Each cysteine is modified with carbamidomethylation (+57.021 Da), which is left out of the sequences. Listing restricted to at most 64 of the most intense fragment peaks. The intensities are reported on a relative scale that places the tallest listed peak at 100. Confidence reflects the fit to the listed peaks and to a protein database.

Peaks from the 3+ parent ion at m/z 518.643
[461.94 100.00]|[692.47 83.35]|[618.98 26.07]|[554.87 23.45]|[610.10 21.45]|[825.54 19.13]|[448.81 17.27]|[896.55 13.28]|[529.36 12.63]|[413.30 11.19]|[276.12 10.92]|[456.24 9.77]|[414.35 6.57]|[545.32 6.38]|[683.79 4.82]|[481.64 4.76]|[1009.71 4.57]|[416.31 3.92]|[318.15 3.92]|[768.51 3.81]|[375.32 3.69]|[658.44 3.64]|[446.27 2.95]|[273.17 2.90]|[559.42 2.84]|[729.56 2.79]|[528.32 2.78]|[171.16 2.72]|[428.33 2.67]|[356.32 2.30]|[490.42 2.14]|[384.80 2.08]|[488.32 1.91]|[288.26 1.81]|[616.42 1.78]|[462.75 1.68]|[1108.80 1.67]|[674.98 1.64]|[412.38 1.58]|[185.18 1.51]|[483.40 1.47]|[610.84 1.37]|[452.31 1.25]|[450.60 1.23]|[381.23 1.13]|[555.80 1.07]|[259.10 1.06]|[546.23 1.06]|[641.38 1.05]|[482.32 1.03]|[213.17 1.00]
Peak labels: 171.16 (b2); 273.17 (b5^2); 288.26 (y2); 318.15 (b3); 413.30 (y8^2 or b9-H2O^2); 416.31 (y3); 428.33 (b4-H2O); 446.27 (b4); 448.81 (y9^2); 528.32 (b5-NH3); 529.36 (y4); 545.32 (b5); 546.23 (b5 iso1); 554.87 (y11^2); 610.10 (y12-H2O^2); 618.98 (y12^2); 658.44 (b6); 692.47 (y13^2); 729.56 (b7); 825.54 (y8); 896.55 (y9); 1009.71 (y10)
Best match: GLFQVLAGGT[Dehydrated]VLQLR
Assignment confidence: leaning

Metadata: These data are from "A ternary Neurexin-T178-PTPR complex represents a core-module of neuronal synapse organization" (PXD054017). Species in the dataset: Mus musculus and Rattus norvegicus. Sample conditions: material: brain membrane fraction; treatment: control IgG affinity purification; method: Orbitrap Elite, CID top10. Protease: trypsin. Fragmentation: CID. Fragment tolerance: 0.5 m/z.